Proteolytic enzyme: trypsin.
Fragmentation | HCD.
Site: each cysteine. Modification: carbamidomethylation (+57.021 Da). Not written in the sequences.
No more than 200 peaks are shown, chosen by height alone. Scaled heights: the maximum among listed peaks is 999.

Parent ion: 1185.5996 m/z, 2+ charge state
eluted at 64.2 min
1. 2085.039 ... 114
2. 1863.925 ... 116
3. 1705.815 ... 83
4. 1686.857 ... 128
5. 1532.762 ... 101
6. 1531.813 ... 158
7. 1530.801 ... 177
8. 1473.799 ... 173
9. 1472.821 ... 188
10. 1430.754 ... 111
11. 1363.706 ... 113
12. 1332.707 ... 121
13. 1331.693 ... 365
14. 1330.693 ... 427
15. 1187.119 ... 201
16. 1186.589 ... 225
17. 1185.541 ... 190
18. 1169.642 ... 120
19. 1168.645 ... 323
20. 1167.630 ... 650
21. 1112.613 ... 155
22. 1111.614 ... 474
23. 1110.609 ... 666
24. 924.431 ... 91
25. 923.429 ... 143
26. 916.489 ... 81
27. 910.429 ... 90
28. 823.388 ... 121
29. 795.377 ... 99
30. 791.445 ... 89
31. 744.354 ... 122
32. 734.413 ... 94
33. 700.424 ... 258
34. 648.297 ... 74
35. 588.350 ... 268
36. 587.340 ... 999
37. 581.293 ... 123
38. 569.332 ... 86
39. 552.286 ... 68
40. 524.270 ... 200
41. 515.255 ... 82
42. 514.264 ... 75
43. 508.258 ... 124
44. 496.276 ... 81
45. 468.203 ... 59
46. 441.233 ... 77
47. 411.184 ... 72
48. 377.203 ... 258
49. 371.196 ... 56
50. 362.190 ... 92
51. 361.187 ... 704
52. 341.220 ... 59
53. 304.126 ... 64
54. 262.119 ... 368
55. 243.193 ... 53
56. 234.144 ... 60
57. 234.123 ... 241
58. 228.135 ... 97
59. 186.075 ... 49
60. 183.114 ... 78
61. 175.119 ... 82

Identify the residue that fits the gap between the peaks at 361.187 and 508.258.
The spacing comes out at 147.071. That corresponds to phenylalanine (F), residue mass 147.068.

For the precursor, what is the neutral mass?
A neutral mass of 2369.185 Da follows from (m/z − 1.00728) × 2.

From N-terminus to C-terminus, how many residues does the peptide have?
Peptide length = 22 residues.

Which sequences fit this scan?
NFVFSSSATVYGPPSELPITEK (high, 99%)

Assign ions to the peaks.
* 234.123 = a(2)
* 262.119 = b(2)
* 361.187 = b(3)
* 362.190 = b(3) isotope
* 377.203 = y(3)
* 441.233 = internal PITE
* 508.258 = b(4)
* 524.270 = internal PPSEL
* 569.332 = y(5)-18
* 587.340 = y(5)
* 700.424 = y(6)
* 916.489 = y(8)
* 923.429 = b(9)-18
* 924.431 = b(9)-18 isotope
* 1110.609 = y(10)
* 1111.614 = y(10) isotope
* 1112.613 = y(10) 2nd isotope
* 1167.630 = y(11)
* 1330.693 = y(12)
* 1331.693 = y(12) isotope
* 1332.707 = y(12) 2nd isotope
* 1530.801 = y(14)
* 1531.813 = y(14) isotope